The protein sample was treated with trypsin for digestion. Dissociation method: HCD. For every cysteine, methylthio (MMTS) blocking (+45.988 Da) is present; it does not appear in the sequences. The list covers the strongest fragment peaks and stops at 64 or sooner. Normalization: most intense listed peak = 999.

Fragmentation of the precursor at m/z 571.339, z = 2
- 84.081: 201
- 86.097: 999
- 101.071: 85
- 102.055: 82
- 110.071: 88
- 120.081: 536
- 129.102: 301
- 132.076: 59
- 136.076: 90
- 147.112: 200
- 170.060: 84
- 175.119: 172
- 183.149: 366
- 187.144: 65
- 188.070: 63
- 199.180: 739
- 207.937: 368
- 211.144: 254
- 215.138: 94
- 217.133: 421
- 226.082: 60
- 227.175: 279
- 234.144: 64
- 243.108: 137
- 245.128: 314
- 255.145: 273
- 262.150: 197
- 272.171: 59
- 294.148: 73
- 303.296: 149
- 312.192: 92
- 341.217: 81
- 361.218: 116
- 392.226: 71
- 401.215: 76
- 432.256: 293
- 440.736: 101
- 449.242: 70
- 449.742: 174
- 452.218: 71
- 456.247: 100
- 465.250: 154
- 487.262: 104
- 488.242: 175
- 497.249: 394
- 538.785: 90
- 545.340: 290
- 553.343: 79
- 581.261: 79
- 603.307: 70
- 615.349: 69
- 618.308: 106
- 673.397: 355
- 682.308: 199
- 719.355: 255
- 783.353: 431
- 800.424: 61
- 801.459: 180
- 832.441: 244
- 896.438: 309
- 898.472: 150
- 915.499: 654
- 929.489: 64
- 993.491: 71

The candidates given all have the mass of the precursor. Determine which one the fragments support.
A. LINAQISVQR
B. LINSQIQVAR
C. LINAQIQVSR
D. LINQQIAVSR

D, peptide LINQQIAVSR. Counting the matched b and y ions gives 5 for A, 5 for B, 7 for C and 10 for D.

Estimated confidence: 0.99
Explained peaks: [(86.097, "imm(L/I)"), (101.071, "imm(Q)"), (175.119, "y1"), (199.180, "a2"), (227.175, "b2"), (243.108, "NQ internal"), (262.150, "y2"), (341.217, "b3"), (361.218, "y3"), (392.226, "y7-18^2"), (432.256, "y4"), (449.742, "y8-17^2"), (545.340, "y5"), (673.397, "y6"), (801.459, "y7"), (898.472, "y8-17"), (915.499, "y8")]